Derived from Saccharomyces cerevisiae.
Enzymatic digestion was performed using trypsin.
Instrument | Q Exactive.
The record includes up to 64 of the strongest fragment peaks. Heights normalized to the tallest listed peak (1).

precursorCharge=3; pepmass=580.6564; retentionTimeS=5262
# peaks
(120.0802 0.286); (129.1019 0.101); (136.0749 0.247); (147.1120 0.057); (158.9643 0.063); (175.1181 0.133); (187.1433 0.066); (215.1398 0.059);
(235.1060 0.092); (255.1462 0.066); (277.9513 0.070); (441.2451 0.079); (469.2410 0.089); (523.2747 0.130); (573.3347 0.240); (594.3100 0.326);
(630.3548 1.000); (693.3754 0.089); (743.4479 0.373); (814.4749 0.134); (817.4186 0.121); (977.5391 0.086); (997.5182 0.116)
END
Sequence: NKHNAVVYAIGSTIPR
Reliability: 90%
Modifications: none | Precursor error: -0.3 ppm | Intensity explained: 56% | Protein match: Glutamate synthase [NADH] (GLT1, Q12680) | Observed mass: 1738.947 Da
What each peak is: 136.0749 -> imm. Y | 175.1181 -> y1 | 187.1433 -> int. TI-CO | 215.1398 -> int. TI | 235.1060 -> int. YA | 255.1462 -> y2-NH3 | 573.3347 -> y5 | 630.3548 -> y6 | 814.4749 -> y8 | 977.5391 -> y9 | 997.5182 -> b9